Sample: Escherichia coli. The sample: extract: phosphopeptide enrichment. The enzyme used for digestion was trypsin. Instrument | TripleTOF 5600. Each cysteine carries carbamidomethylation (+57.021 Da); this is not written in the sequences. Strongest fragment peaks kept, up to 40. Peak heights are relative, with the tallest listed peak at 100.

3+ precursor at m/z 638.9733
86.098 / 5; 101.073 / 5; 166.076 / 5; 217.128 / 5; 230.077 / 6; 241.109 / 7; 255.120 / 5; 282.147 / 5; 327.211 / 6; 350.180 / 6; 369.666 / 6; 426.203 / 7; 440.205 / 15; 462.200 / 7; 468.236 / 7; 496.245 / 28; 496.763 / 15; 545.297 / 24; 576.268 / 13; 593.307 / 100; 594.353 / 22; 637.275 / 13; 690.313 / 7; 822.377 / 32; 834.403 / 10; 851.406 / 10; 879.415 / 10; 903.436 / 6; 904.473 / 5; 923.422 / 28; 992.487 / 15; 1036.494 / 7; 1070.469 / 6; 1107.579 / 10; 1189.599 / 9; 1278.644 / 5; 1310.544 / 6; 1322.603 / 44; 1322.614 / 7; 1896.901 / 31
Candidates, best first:
* DNNHRELLTNDPFSSR (confidence 0.90)
Modifications: none | Formula: C79H123N27O29 | Monoisotopic mass: 1913.8980 Da | Cleavages seen: 7 of 15 | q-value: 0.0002 | Protein match: Uncharacterized lipoprotein YbjP (ybjP, P75818) | Residues: 81-96 | Order not shown by the fragments: D1-N2, N3-R5, E6-L7, N10-D11, F13-R16
Assigned peaks: 593.307 = y5, 1322.603 = b11, 822.377 = y7, 923.422 = y8, 496.245 = y4, 440.205 = b7++, 992.487 = b8, 637.275 = b5, 576.268 = y5-NH3, 834.403 = y14-H2O++, 879.415 = b7, 851.406 = a7, 690.313 = y6-H2O, 1036.494 = y9, 230.077 = b2, 1278.644 = y11, 86.098 = immonium L/I